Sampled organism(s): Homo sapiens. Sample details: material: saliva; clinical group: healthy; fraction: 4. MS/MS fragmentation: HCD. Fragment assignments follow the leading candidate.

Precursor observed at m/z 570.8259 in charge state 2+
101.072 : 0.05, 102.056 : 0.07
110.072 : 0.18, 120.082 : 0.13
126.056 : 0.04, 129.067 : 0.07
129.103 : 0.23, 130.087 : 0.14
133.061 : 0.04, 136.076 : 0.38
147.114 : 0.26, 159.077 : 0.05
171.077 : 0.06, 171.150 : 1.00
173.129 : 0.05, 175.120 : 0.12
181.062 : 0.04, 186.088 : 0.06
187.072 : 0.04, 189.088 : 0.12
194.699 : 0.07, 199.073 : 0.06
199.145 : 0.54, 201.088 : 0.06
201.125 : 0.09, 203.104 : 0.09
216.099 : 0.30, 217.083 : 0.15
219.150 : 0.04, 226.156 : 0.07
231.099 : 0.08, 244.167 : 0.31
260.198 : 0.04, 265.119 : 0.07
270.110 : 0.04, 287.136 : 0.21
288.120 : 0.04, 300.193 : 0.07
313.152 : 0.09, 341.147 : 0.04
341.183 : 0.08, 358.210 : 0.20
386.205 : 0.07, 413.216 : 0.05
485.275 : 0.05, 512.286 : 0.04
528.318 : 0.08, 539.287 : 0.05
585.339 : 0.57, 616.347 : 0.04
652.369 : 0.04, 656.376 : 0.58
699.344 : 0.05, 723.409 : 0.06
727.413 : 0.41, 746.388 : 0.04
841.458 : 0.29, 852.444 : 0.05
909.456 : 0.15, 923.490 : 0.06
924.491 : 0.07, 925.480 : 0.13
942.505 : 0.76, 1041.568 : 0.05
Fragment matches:
* 101.07 = internal AG-28
* 129.07 = internal AG
* 129.10 = y1-18
* 130.09 = y1-17
* 147.11 = y1
* 171.15 = a2
* 173.13 = internal VT-28
* 186.09 = internal NA
* 199.15 = b2
* 201.13 = internal VT
* 216.10 = internal TN
* 226.16 = y2-18
* 244.17 = y2
* 287.14 = internal TNA
* 300.19 = b3
* 341.18 = y3-17
* 358.21 = y3
* 386.21 = internal VTNA
* 485.28 = b5
* 512.29 = y11-18^2+
* 528.32 = y5
* 539.29 = b6-17
* 585.34 = y6
* 656.38 = y7
* 727.41 = y8
* 841.46 = y9
* 924.49 = y10-18
* 925.48 = y10-17
* 942.51 = y10
* 1041.57 = y11
Assignment: VVTNAAGGLNPK, 0.99
Mods: none
Monoisotopic mass: 1139.6299 Da
Share of listed intensity explained: 72%
Cleavages seen: 10 of 11
Protein's organism: Homo sapiens